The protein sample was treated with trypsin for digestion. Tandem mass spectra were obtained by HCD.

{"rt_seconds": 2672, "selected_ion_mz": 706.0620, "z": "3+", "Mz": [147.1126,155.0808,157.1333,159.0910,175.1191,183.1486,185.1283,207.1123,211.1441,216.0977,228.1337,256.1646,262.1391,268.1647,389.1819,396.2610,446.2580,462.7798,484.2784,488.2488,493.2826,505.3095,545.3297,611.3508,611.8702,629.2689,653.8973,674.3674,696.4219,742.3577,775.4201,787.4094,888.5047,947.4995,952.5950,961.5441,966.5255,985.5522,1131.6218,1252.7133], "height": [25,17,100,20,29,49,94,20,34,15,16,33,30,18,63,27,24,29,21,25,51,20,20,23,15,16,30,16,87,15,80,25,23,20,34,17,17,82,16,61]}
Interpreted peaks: -
Putative IDs: no reliable match